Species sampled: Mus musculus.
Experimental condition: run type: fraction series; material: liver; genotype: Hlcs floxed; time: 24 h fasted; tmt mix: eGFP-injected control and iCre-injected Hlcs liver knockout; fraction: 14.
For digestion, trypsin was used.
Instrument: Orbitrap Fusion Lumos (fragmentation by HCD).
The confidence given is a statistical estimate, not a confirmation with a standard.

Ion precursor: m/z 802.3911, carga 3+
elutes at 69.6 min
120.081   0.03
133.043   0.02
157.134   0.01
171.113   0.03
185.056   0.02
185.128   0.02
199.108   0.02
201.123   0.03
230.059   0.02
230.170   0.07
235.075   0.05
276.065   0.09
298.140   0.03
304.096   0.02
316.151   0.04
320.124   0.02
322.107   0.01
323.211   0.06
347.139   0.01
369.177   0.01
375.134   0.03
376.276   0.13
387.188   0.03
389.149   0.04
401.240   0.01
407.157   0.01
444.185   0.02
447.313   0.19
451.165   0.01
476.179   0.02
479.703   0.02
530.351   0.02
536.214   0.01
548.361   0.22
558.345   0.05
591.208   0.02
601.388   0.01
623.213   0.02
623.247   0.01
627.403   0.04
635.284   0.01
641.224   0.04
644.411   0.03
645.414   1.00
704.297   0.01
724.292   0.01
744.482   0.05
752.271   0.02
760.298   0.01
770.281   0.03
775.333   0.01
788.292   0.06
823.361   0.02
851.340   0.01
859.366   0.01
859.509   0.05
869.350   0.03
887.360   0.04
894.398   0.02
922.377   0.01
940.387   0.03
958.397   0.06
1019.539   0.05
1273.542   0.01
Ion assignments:
m/z 376.28: y1
m/z 447.31: y2
m/z 548.36: y3
m/z 645.41: y4
m/z 323.21: y4 2+
m/z 744.48: y5
m/z 859.51: y6
m/z 1019.54: y7
m/z 235.08: b2
m/z 322.11: b3
m/z 641.22: b6
m/z 788.29: b7
m/z 887.36: b8
m/z 958.40: b9
m/z 1273.54: b12
m/z 530.35: y3-H2O
m/z 627.40: y4-H2O
m/z 304.10: b3-H2O
m/z 451.17: b4-H2O
m/z 623.21: b6-H2O
m/z 724.29: b7-CH4SO
m/z 770.28: b7-H2O
m/z 823.36: b8-CH4SO
m/z 869.35: b8-H2O
m/z 894.40: b9-CH4SO
m/z 940.39: b9-H2O
m/z 760.30: a7
m/z 859.37: a8
m/z 157.13: int(AL-CO)
m/z 171.11: int(VA)
m/z 185.13: int(AL)
m/z 199.11: int(PT)
m/z 201.12: int(LS)
m/z 276.07: int(C(+57.02)D)
m/z 298.14: int(LSD-H2O)
m/z 316.15: int(LSD)
m/z 320.12: int(FGD)
m/z 375.13: int(C(+57.02)DV)
m/z 387.19: int(ALSD)
m/z 389.15: int(DIC(+57.02))
m/z 407.16: int(SFGD)
m/z 476.18: int(SDIC(+57.02))
m/z 120.08: F immonium
m/z 133.04: C(cam) immonium
m/z 230.17: whole tag
Peptide call: M(+15.99)SSFGDFVALSDIC(+57.02)DVPTAK(+229.16)
Posterior probability: 99%
Elemental formula: C102[13C]4H166N23[15N]O35S2
Monoisotopic mass: 2404.1493 Da
From protein: Bifunctional purine biosynthesis protein ATIC (Atic, Q9CWJ9)
Species: Mus musculus
Measured neutral mass: 2404.151 Da